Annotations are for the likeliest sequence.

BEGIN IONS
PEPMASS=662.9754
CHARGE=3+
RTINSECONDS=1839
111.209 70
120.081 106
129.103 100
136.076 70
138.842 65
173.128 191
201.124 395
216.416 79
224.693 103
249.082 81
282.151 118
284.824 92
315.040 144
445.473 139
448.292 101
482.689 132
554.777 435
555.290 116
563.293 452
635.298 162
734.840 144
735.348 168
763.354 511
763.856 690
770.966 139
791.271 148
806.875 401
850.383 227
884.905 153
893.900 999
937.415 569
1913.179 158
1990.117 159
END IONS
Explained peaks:
| m/z | ion |
|---|---|
| 563.29 | y5 |
| 282.15 | y5++ |
| 554.78 | y10++ |
| 734.84 | y14++ |
| 763.35 | y15++ |
| 806.88 | y16++ |
| 850.38 | y17++ |
| 893.90 | y18++ |
| 937.42 | y19++ |
| 201.12 | b2 |
| 884.91 | y18-H2O++ |
| 173.13 | a2 |
| 120.08 | Imm-F |
| 735.35 | y14++ 13C |
| 763.86 | y15++ 13C |
Proposed peptide: LSSSSGSASDRTSSNPFSGR (90%)
Formula: C78H127N27O34
Precursor error: +0.2 ppm
Bonds covered: 8 of 19
Observed mass: 1985.904 Da
Order not shown by the fragments: S7-D10, R11-N15, P16-R20

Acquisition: Organism(s): Homo sapiens. Proteolysis: trypsin. The technique used to fragment the peptides was HCD.